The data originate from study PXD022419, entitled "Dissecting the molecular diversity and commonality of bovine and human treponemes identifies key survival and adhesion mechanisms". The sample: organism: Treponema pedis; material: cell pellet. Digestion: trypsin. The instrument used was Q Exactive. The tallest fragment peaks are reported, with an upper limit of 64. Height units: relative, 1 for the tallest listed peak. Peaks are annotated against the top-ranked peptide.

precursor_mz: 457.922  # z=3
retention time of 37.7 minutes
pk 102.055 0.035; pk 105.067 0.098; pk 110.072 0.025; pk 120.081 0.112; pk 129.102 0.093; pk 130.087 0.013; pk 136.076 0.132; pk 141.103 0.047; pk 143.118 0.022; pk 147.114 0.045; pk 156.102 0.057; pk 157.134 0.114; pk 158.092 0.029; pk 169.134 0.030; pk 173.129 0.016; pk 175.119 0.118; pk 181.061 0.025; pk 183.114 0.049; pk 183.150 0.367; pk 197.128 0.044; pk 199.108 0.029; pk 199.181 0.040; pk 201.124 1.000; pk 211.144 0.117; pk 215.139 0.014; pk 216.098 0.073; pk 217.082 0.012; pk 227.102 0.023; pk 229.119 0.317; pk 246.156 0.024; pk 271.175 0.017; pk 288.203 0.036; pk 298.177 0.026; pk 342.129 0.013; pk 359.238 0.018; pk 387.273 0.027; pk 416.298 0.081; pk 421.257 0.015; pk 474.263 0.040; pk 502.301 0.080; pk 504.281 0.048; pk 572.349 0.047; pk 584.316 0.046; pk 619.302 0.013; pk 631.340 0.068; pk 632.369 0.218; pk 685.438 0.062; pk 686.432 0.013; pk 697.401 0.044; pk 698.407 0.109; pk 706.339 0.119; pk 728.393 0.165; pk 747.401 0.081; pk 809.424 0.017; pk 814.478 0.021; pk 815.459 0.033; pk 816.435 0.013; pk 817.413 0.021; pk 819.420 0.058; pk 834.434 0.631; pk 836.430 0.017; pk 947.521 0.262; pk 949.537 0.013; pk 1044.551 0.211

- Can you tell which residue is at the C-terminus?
  Lysine, symbol K.

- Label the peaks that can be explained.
  147.114: y1 +K, 416.298: y3 +IR, 632.369: y5 +SE, 747.401: y6 +D, 834.434: y7 +S, 947.521: y8 +L, 474.263: y8^2+, 229.119: b2 +DI, 129.102: y1-H2O, 130.087: y1-NH3, 816.435: y7-H2O, 817.413: y7-NH3, 201.124: a2, 169.134: internal VP-CO, 183.150: internal PL-CO, 197.128: internal VP, 211.144: internal PL, 217.082: internal SE, 298.177: internal PLS, 102.055: E immonium

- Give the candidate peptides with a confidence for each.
  DIVPLSDSEIRK, 99%
Likely co-fragmented peptide: VEINVAIR/2 at m/z 457.28, with 175.119: y1, 288.203: y2, 359.238: y3, 572.349: y5, 685.438: y6, 814.478: y7